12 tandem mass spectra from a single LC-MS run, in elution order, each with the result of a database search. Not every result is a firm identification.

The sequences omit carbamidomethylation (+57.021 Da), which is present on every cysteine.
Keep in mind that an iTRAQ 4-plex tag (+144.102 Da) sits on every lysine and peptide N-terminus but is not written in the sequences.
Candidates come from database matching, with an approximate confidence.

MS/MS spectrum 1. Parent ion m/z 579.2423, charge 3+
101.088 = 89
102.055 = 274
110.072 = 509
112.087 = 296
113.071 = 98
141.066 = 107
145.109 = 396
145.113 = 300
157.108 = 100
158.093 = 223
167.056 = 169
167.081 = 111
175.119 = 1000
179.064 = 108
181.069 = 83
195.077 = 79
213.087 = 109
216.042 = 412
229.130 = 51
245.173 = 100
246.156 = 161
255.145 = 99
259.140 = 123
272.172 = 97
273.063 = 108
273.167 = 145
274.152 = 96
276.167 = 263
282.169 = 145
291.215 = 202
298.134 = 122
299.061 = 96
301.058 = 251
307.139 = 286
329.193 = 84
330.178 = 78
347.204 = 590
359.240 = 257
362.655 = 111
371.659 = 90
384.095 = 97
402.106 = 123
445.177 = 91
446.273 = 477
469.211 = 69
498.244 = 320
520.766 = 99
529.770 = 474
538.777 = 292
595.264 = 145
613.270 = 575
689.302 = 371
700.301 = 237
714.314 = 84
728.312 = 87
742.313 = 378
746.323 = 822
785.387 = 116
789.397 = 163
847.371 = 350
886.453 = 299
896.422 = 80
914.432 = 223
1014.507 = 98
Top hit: HTDDEM[Oxidation]TGY[Phospho]VATR
Estimated probability: 0.99
Alternative assignments: none found
Formula: C65[13C]3H107N19[15N]O29PS
Species: Mus musculus
Ion assignments: 102.055 -> imm E; 110.072 -> imm H; 112.087 -> imm R-17; 145.109 -> whole tag; 157.108 -> y1-18; 158.093 -> y1-17; 175.119 -> y1; 216.042 -> imm Y(ph); 259.140 -> y2-17; 273.063 -> int. GY[Phospho]-28; 276.167 -> y2; 282.169 -> b1; 298.134 -> b4-18^2+; 301.058 -> int. GY[Phospho]; 307.139 -> b4^2+; 329.193 -> y3-18; 330.178 -> y3-17; 347.204 -> y3; 362.655 -> b5-18^2+; 371.659 -> b5^2+; 384.095 -> int. TGY[Phospho]-18; 402.106 -> int. TGY[Phospho]; 445.177 -> b6^2+; 446.273 -> y4; 498.244 -> b3; 595.264 -> b4-18; 613.270 -> b4; 689.302 -> y5; 714.314 -> a5; 728.312 -> y6-18; 742.313 -> b5; 746.323 -> y6; 847.371 -> y7

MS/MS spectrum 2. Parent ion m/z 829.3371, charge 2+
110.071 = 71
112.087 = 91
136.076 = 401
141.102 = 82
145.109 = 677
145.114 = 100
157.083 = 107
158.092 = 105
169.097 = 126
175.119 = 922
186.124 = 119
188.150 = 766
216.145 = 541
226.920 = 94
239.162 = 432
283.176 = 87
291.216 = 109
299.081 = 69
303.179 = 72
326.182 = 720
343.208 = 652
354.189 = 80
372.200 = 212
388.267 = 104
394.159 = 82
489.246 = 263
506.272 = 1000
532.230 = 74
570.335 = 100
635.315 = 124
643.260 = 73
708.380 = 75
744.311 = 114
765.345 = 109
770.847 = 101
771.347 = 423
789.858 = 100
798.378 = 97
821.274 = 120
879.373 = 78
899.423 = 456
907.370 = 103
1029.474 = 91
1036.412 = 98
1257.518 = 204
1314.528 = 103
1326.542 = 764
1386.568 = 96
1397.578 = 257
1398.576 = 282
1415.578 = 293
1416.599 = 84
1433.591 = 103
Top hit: ASS[Phospho]CETYEYPAR
Estimated probability: 0.98
Alternative assignments: none found
Formula: C64[13C]3H101N17[15N]O27PS
Species: Mus musculus
Ion assignments: 112.087 -> imm R-17; 136.076 -> imm Y; 141.102 -> int. PA-28; 145.109 -> whole tag; 158.092 -> y1-17; 169.097 -> int. PA; 175.119 -> y1; 188.150 -> a1; 216.145 -> b1; 303.179 -> b2; 326.182 -> y3-17; 343.208 -> y3; 372.200 -> b3-98; 394.159 -> int. ETY; 489.246 -> y4-17; 506.272 -> y4; 532.230 -> b4-98; 635.315 -> y5; 798.378 -> y6; 899.423 -> y7; 1257.518 -> y10-98; 1314.528 -> b10-98

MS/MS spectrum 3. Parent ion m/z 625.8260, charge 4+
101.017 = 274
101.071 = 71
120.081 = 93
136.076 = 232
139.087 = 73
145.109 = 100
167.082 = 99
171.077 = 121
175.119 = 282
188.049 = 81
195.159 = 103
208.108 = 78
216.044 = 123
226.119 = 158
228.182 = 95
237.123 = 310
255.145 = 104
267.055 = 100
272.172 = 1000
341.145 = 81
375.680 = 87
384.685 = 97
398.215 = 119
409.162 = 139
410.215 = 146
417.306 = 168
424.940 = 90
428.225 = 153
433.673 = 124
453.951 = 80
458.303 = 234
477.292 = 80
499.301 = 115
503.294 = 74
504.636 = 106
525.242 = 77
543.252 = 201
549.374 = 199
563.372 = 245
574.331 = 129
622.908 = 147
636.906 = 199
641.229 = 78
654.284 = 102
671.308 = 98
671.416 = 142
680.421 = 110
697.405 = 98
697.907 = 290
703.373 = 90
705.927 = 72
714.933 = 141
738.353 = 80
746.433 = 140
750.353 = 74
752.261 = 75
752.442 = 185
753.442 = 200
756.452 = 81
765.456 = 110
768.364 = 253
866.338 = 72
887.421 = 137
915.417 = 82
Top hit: KPEKPLFSSTSPQDSS[Phospho]PR
Estimated probability: 0.95
Alternative assignments: none found
Formula: C98[13C]9H175N27[15N]3O36P
Ion assignments: 101.071 -> imm Q; 120.081 -> imm F; 145.109 -> whole tag; 175.119 -> y1; 226.119 -> int. PQ; 255.145 -> y2-17; 272.172 -> y2; 341.145 -> int. PQD; 384.685 -> y7-98^2+; 417.306 -> b1; 424.940 -> b7^3+; 428.225 -> y4-98; 433.673 -> y7^2+; 453.951 -> b8^3+; 458.303 -> b4^2+; 499.301 -> int. PEK; 543.252 -> y5-98; 563.372 -> b6^2+; 636.906 -> b7^2+; 641.229 -> y5; 671.308 -> y6-98; 671.416 -> b8-18^2+; 680.421 -> b8^2+; 714.933 -> b9-18^2+; 752.261 -> y6-17; 765.456 -> b10-18^2+; 768.364 -> y7-98; 866.338 -> y7

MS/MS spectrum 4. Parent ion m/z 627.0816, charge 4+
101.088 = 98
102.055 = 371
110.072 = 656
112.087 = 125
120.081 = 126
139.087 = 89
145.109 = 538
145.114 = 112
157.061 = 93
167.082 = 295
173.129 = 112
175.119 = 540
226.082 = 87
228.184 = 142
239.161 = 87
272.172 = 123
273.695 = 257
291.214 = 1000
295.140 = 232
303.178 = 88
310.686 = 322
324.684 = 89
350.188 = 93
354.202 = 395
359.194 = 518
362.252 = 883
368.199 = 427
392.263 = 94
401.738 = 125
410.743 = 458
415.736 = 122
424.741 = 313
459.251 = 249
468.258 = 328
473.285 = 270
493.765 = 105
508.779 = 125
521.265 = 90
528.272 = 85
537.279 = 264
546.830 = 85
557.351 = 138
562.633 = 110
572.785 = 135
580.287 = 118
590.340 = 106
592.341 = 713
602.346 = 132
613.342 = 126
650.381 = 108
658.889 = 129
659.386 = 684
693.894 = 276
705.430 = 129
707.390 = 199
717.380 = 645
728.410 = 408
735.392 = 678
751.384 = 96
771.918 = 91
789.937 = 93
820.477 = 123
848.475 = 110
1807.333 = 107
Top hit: RYPSSISSS[Phospho]PQKDLTQAK
Estimated probability: 0.55
Alternative assignments: RYPSSIS[Phospho]SSPQKDLTQAK - 0.20; RYPSSISS[Phospho]SPQKDLTQAK - 0.10; none of these - 0.15
Too few site-determining ions to place the modification firmly.
Ion assignments (top candidate): 112.087 -> imm R-17; 145.109 -> whole tag; 291.214 -> y1; 324.684 -> b4^2+; 359.194 -> b5-18^2+; 362.252 -> y2; 368.199 -> b5^2+; 415.736 -> b6-18^2+; 424.741 -> b6^2+; 459.251 -> b7-18^2+; 468.258 -> b7^2+; 473.285 -> y3-17; 613.342 -> int. PQKD; 650.381 -> y9-17^2+; 658.889 -> y9^2+; 717.380 -> b5-18; 735.392 -> b5; 820.477 -> a6; 848.475 -> b6

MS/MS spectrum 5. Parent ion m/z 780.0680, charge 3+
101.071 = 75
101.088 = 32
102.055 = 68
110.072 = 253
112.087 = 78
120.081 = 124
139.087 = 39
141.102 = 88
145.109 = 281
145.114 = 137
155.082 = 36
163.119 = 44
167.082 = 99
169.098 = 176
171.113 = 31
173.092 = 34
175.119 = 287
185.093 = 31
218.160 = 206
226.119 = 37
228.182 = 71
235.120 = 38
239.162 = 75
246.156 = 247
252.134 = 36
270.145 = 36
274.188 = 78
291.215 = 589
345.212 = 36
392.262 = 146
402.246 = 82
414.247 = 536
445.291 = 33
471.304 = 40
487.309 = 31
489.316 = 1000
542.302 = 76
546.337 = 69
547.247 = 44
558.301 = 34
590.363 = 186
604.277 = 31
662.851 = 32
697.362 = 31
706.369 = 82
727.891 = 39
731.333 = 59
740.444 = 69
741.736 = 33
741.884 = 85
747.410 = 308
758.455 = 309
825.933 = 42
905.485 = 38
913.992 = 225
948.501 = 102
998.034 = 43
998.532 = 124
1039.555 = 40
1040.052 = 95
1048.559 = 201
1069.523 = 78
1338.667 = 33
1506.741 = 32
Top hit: TVS[Phospho]PSTIRDGPSSAPATPTK
Estimated probability: 0.98
Alternative assignments: none found
Formula: C91[13C]6H165N26[15N]2O36P
Species: Mus musculus
Ion assignments: 112.087 -> imm R-17; 141.102 -> int. AP-28; 145.109 -> whole tag; 155.082 -> int. GP; 167.082 -> int. PS-18; 169.098 -> int. AP; 173.092 -> int. AT; 185.093 -> int. PS; 218.160 -> a1; 246.156 -> b1; 252.134 -> int. PAT-18; 270.145 -> int. PAT; 274.188 -> y1-17; 291.215 -> y1; 392.262 -> y2; 414.247 -> b3-98; 471.304 -> y3-18; 489.316 -> y3; 542.302 -> b9-98^2+; 590.363 -> y4; 662.851 -> b12-98^2+; 706.369 -> b13-98^2+; 740.444 -> y6-18; 741.884 -> b14-98^2+; 747.410 -> p-98^3+; 758.455 -> y6; 825.933 -> b16-98^2+; 905.485 -> y17-17^2+; 913.992 -> y17^2+; 948.501 -> y18-98^2+; 998.034 -> y19-98^2+

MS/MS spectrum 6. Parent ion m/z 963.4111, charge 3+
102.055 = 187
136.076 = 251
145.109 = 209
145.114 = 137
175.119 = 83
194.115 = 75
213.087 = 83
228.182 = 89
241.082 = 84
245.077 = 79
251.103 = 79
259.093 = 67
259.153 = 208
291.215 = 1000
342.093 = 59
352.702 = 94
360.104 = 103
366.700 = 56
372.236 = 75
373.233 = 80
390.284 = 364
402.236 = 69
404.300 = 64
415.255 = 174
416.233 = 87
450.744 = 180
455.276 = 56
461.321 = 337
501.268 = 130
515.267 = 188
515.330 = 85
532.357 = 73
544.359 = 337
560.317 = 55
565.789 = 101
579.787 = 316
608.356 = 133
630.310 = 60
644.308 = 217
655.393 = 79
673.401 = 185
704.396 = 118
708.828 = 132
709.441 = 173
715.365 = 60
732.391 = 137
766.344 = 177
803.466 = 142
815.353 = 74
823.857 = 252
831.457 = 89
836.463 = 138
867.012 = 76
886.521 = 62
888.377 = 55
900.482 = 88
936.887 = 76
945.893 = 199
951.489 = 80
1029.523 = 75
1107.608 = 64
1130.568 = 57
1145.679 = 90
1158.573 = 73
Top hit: NRPGYVS[Phospho]EEEEDDEDYEM[Oxidation]AVK
Estimated probability: 0.99
Alternative assignments: none found
Formula: C112[13C]6H179N28[15N]2O50PS
Species: Mus musculus
Ion assignments: 102.055 -> imm E; 136.076 -> imm Y; 145.109 -> whole tag; 241.082 -> int. EE-18; 245.077 -> int. ED; 259.093 -> int. EE; 259.153 -> b1; 291.215 -> y1; 342.093 -> int. EDD-18; 360.104 -> int. EDD; 366.700 -> b5^2+; 390.284 -> y2; 415.255 -> b2; 416.233 -> b6^2+; 450.744 -> b7-98^2+; 461.321 -> y3; 515.267 -> b8-98^2+; 544.359 -> y4-64; 579.787 -> b9-98^2+; 608.356 -> y4; 644.308 -> b10-98^2+; 673.401 -> y5-64; 704.396 -> a5; 708.828 -> b11-98^2+; 715.365 -> b5-17; 732.391 -> b5; 766.344 -> b12-98^2+; 803.466 -> a6; 823.857 -> b13-98^2+; 831.457 -> b6; 836.463 -> y6-64; 888.377 -> b14-98^2+; 900.482 -> b7-98; 951.489 -> y7-64; 1029.523 -> b8-98; 1158.573 -> b9-98

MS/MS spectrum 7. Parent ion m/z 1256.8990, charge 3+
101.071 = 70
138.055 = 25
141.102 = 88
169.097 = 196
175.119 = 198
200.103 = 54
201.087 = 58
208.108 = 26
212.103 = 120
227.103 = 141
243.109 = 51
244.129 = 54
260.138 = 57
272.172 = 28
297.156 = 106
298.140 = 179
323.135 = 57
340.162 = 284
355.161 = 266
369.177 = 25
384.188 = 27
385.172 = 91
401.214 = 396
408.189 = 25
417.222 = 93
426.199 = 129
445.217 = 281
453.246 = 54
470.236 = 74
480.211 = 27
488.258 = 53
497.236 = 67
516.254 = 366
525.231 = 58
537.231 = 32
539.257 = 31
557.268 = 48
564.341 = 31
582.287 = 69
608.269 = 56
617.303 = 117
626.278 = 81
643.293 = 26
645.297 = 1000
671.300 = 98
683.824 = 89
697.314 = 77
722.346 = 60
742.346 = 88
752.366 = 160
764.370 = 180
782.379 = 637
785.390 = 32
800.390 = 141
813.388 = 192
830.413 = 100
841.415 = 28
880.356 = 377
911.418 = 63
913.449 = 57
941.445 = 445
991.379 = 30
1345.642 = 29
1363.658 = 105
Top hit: DGQAEPAQPEQAAEAPAESSAQPNQLEPGASS[Phospho]PER
Estimated probability: 0.90
Alternative assignments: none found
Formula: C149[13C]3H239N45[15N]O64P
Species: Mus musculus
Ion assignments: 101.071 -> imm Q; 141.102 -> int. PA-28; 169.097 -> int. PA; 175.119 -> y1; 200.103 -> int. QA; 201.087 -> int. AE; 212.103 -> int. PN; 227.103 -> int. EP; 243.109 -> int. NQ; 260.138 -> b1; 297.156 -> int. PAQ; 298.140 -> int. AEP; 340.162 -> int. QPN; 355.161 -> int. QPE; 369.177 -> int. AEPA; 384.188 -> y3-17; 385.172 -> int. PAES; 401.214 -> y3; 417.222 -> a3; 426.199 -> int. QAEP; 445.217 -> b3; 453.246 -> int. PNQL; 470.236 -> y4-98; 488.258 -> a4; 497.236 -> int. PEQAA; 516.254 -> b4; 557.268 -> y5-98; 582.287 -> int. PNQLE; 617.303 -> a5; 626.278 -> int. PEQAAE; 645.297 -> b5; 742.346 -> b6; 782.379 -> y8-98; 785.390 -> a7; 813.388 -> b7; 880.356 -> y8; 911.418 -> y9-98; 913.449 -> a8; 941.445 -> b8; 1363.658 -> y13-98

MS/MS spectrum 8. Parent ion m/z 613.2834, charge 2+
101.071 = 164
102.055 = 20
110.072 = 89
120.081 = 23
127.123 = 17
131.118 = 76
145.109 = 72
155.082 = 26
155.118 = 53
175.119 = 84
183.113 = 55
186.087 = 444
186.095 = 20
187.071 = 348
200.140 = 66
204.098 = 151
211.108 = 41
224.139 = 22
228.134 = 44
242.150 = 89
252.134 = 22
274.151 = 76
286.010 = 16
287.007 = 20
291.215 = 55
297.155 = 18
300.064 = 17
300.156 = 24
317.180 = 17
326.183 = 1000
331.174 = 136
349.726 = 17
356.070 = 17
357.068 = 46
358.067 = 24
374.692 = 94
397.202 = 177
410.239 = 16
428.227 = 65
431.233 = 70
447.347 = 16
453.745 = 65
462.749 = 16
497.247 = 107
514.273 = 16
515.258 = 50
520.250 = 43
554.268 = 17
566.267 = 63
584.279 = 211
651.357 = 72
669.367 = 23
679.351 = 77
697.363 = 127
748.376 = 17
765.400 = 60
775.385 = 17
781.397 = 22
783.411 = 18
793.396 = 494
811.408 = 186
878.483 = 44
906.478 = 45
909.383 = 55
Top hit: EGPSS[Phospho]LNLQG
Estimated probability: 0.95
Alternative assignments: none found
Formula: C45[13C]3H81N13[15N]O21P
Species: Mus musculus
Ion assignments: 101.071 -> imm Q; 102.055 -> imm E; 145.109 -> whole tag; 186.087 -> y2-18; 187.071 -> y2-17; 204.098 -> y2; 274.151 -> b1; 300.156 -> y3-17; 317.180 -> y3; 331.174 -> b2; 428.227 -> b3; 497.247 -> b4-18; 515.258 -> b4; 584.279 -> b5-98; 697.363 -> b6-98; 811.408 -> b7-98; 909.383 -> b7

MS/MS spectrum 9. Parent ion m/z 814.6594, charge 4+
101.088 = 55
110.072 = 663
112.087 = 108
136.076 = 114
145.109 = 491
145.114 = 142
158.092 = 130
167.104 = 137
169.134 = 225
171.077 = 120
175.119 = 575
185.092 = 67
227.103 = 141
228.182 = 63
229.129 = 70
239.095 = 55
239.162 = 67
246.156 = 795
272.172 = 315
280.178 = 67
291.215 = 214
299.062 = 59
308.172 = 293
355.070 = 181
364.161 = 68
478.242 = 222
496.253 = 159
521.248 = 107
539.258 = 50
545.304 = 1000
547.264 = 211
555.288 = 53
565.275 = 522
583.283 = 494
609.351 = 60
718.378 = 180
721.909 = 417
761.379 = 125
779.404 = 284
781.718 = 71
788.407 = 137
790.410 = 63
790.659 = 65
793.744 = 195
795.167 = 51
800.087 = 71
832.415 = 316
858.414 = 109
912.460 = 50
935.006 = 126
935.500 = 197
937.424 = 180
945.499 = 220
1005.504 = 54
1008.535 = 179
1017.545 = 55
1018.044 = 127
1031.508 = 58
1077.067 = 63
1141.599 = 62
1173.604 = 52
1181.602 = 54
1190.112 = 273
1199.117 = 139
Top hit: YSTSPVPEHFGSRGS[Phospho]PQKIATDGIEAR
Estimated probability: 0.80
Alternative assignments: YSTSPVPEHFGS[Phospho]RGSPQKIATDGIEAR - 0.20
Too few site-determining ions to place the modification firmly.
Species: Mus musculus
Ion assignments (top candidate): 110.072 -> imm H; 112.087 -> imm R-17; 136.076 -> imm Y; 145.109 -> whole tag; 158.092 -> y1-17; 175.119 -> y1; 185.092 -> int. SP; 227.103 -> int. PE; 229.129 -> y2-17; 246.156 -> y2; 280.178 -> a1; 308.172 -> b1; 364.161 -> int. PEH; 478.242 -> b3-18; 496.253 -> b3; 545.304 -> y5; 555.288 -> a4; 565.275 -> b4-18; 583.283 -> b4; 609.351 -> y10^2+; 721.909 -> y12^2+; 761.379 -> y7; 779.404 -> b6; 832.415 -> y8; 858.414 -> b15-98^2+; 935.006 -> y17-98^2+; 935.500 -> y17-98^2+ isotope; 945.499 -> y9; 1005.504 -> b8; 1008.535 -> y18-98^2+; 1077.067 -> y19-98^2+; 1141.599 -> y20-98^2+; 1190.112 -> y21-98^2+

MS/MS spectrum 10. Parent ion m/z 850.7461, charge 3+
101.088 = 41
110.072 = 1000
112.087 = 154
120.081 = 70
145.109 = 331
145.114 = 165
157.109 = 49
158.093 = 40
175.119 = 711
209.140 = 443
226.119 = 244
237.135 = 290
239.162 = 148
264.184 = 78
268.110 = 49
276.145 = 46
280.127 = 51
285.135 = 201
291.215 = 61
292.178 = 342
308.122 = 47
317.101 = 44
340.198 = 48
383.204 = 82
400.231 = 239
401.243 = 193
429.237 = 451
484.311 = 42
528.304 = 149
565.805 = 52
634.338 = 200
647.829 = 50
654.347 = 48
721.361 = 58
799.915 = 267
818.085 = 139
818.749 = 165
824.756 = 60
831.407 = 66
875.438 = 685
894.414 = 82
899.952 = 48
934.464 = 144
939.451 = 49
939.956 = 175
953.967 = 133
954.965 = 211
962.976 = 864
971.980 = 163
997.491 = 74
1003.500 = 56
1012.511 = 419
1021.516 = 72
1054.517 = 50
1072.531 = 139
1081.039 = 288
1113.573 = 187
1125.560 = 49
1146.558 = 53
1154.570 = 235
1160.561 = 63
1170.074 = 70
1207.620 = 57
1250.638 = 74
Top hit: FHVGS[Phospho]AESMLHVRPGGYTPQR
Estimated probability: 0.98
Alternative assignments: none found
Formula: C106[13C]3H169N33[15N]O33PS
Species: Mus musculus
Ion assignments: 110.072 -> imm H; 112.087 -> imm R-17; 120.081 -> imm F; 145.109 -> whole tag; 157.109 -> y1-18; 158.093 -> y1-17; 175.119 -> y1; 209.140 -> int. HV-28; 226.119 -> int. PQ; 237.135 -> int. HV; 264.184 -> a1; 292.178 -> b1; 383.204 -> y3-17; 400.231 -> y3; 401.243 -> a2; 429.237 -> b2; 528.304 -> b3; 565.805 -> y10^2+; 634.338 -> y11^2+; 654.347 -> b5-98; 721.361 -> y6; 799.915 -> y14^2+; 818.085 -> p-98^3+; 875.438 -> y8; 899.952 -> y16^2+; 934.464 -> y17-98^2+; 962.976 -> y18-98^2+; 1012.511 -> y19-98^2+; 1081.039 -> y20-98^2+; 1113.573 -> y10-17; 1250.638 -> y11-17

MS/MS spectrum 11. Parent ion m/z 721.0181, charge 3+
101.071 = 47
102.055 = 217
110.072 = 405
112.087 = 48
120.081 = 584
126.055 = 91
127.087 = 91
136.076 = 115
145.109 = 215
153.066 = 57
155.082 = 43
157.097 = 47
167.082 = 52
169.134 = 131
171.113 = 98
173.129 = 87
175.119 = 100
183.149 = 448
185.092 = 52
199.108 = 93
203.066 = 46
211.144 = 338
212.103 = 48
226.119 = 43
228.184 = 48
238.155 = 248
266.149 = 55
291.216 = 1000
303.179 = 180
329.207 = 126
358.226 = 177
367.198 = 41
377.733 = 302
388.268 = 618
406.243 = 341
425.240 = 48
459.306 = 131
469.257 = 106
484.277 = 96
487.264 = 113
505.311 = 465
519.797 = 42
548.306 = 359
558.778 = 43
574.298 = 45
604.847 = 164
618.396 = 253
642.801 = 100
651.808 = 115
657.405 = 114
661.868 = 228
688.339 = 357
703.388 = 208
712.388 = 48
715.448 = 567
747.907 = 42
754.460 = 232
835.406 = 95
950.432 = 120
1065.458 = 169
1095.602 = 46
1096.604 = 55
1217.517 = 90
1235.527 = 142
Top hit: GTPSSGGFDDS[Phospho]TLPLVDK
Estimated probability: 0.70
Alternative assignments: GTPSSGGFDDST[Phospho]LPLVDK - 0.30
Too few site-determining ions to place the modification firmly.
Species: Mus musculus
Ion assignments (top candidate): 120.081 -> imm F; 145.109 -> whole tag; 157.097 -> int. PS-28; 167.082 -> int. PS-18; 171.113 -> int. TP-28; 183.149 -> int. LP-28; 185.092 -> int. PS; 199.108 -> int. TP; 211.144 -> int. LP; 291.216 -> y1; 303.179 -> b2; 358.226 -> y5^2+; 406.243 -> y2; 425.240 -> int. PLVD; 469.257 -> b4-18; 487.264 -> b4; 505.311 -> y3; 574.298 -> b5; 618.396 -> y4; 688.339 -> b7; 715.448 -> y5; 835.406 -> b8; 950.432 -> b9; 1065.458 -> b10; 1235.527 -> b12-98

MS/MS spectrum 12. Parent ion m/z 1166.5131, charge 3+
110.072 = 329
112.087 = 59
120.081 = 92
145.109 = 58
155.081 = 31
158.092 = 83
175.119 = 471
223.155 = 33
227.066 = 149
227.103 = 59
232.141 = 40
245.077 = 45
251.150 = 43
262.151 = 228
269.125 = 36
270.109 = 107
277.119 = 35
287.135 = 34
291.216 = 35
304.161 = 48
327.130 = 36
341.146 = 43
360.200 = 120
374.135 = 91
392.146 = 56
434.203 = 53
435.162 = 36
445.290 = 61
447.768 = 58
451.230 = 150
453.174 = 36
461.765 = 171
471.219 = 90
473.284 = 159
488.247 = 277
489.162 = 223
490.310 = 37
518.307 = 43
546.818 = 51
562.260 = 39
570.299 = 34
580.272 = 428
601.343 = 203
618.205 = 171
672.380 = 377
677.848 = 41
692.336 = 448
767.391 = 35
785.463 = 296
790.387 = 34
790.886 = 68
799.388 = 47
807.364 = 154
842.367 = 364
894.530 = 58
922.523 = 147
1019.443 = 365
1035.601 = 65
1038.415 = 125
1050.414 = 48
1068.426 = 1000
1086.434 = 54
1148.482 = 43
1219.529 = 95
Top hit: SQLQALHIGM[Oxidation]DSSS[Phospho]IGSGPGDAEPDDGFPESR
Estimated probability: 0.35
Alternative assignments: SQLQALHIGM[Oxidation]DS[Phospho]SSIGSGPGDAEPDDGFPESR - 0.30; SQLQALHIGM[Oxidation]DSS[Phospho]SIGSGPGDAEPDDGFPESR - 0.25; SQLQALHIGM[Oxidation]DSSSIGS[Phospho]GPGDAEPDDGFPESR - 0.10
Too few site-determining ions to place the modification firmly.
Species: Mus musculus
Ion assignments (top candidate): 110.072 -> imm H; 112.087 -> imm R-17; 120.081 -> imm F; 145.109 -> whole tag; 155.081 -> int. GP; 158.092 -> y1-17; 175.119 -> y1; 223.155 -> int. LH-28; 227.103 -> int. EP; 232.141 -> b1; 251.150 -> int. LH; 262.151 -> y2; 270.109 -> int. PGD; 327.130 -> int. GPGD; 341.146 -> int. PGDA; 360.200 -> b2; 445.290 -> a3; 461.765 -> b7^2+; 471.219 -> y4-17; 473.284 -> b3; 488.247 -> y4; 518.307 -> b8^2+; 546.818 -> b9^2+; 601.343 -> b4; 672.380 -> b5; 677.848 -> b11^2+; 692.336 -> y6; 785.463 -> b6; 799.388 -> b14-98^2+; 807.364 -> y7; 894.530 -> a7; 922.523 -> b7; 1019.443 -> y9; 1035.601 -> b8; 1148.482 -> y10; 1219.529 -> y11

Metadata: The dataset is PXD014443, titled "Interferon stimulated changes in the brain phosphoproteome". Source species: Mus musculus. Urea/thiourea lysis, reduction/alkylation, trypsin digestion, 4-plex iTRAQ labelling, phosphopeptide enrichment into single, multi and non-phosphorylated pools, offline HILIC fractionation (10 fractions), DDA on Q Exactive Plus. The sample: material: primary astrocytes; extract: singly phosphorylated peptides; fraction: 2. enzyme=trypsin.